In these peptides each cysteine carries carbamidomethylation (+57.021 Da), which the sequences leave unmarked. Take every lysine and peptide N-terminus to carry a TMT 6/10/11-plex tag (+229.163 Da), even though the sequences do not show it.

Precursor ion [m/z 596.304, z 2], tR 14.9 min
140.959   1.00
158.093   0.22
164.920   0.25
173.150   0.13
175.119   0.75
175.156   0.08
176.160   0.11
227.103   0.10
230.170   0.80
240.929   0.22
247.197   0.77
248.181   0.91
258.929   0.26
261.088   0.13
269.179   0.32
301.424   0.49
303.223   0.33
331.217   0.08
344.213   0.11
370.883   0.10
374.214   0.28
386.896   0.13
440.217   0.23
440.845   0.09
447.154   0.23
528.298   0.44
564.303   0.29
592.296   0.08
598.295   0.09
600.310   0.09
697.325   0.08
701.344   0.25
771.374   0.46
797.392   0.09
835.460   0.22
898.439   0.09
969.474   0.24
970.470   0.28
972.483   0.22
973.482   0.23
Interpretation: TM[Oxidation]NPEQAR (98%)
Calculated mass: 1190.5917 Da
Intensity explained: 31%
Bond coverage: 4 of 7
Protein match: Metabotropic glutamate receptor 7 (Grm7, Q68ED2)
Residues: 737-744
Precursor neutral mass: 1190.593 Da
Residues whose order the peaks leave open: M2-N3, P4-E5, Q6-A7
Labelled peaks: {"175.119": "y1", "374.214": "y3", "600.310": "y5", "331.217": "b1", "592.296": "b3", "158.093": "y1-17", "697.325": "y6-17", "797.392": "y7-64", "528.298": "b3-64", "303.223": "a1", "564.303": "a3", "230.170": "tag ion"}

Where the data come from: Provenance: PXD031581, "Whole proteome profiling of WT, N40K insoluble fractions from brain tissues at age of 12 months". Sampled organism(s): Mus musculus. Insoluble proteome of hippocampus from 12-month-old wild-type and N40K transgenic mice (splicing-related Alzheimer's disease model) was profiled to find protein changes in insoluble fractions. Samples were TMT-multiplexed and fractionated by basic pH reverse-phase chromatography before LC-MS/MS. The sample: run type: fraction series; material: hippocampus; time: 12 months of age; extract: RIPA-insoluble fraction (8 M urea, 2% SDS); tmt mix: wild type and N40K transgenic; fraction: 29. The protease here was trypsin. Spectra were acquired by HCD fragmentation; the instrument was Q Exactive HF.